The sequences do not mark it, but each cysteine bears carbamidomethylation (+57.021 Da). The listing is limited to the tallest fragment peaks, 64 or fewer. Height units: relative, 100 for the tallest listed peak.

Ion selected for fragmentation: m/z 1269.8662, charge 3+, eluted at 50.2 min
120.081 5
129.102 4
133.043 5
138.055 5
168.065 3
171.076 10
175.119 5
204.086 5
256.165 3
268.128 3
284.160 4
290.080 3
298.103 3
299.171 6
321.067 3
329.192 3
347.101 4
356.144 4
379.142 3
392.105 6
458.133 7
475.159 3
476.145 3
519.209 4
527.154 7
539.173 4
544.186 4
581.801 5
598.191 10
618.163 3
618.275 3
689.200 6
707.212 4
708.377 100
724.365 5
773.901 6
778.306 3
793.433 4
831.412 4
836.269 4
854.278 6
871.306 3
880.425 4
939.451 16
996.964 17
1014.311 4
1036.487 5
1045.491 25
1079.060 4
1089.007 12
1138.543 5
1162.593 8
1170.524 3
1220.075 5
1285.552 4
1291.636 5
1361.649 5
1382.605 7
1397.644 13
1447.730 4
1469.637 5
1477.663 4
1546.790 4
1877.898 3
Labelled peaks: 120.08 Imm-F, 133.04 Imm-C(cam), 175.12 y1, 256.17 internal VGV, 284.16 internal VSP, 290.08 internal EC, 298.10 b3-H2O, 321.07 internal CC, 329.19 y3, 347.10 internal GEC, 356.14 internal PEE, 379.14 internal CAF, 392.11 internal CCA, 458.13 b4-H2O, 476.15 b4, 519.21 internal PEEY, 539.17 internal CCAF, 544.19 internal PN(+0.98)SED, 581.80 y12 2+, 618.16 b5-H2O, 618.28 internal PEEYV, 689.20 b6-H2O, 707.21 b6, 708.38 y7, 724.37 y15 2+, 773.90 y16 2+, 831.41 y17 2+, 836.27 b7-H2O, 854.28 b7, 880.43 y9, 939.45 y19 2+, 996.96 y20 2+, 1014.31 b8, 1036.49 y21-H2O 2+, 1045.49 y21 2+, 1089.01 y22 2+, 1138.54 y23 2+, 1162.59 y12, 1220.08 y24 2+, 1291.64 y13, 1397.64 y27 2+, 1447.73 y15, 1477.66 y28 2+, 1546.79 y16, 1877.90 y19
Interpretation: EGECCAFCPEEYVSPN(+0.98)SEDVGVEGPKGDPGPQGPR [99%]
Elemental formula: C158H235N43O61S3 | Theoretical neutral mass: 3806.5771 Da | Share of listed intensity explained: 79% | Bond coverage: 19 of 34 | Residues the ladder does not order: E1-C4, C5-A6, P9-E11, S17-E18, G21-V22, G24-K26, G27-D28, P29-Q32, G33-P34

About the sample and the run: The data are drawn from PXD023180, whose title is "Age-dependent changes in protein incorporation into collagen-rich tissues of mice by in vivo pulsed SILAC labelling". organism=Mus musculus. Sample conditions: treatment: pulsed SILAC heavy lysine diet. The protease used was trypsin. Fragmentation = HCD.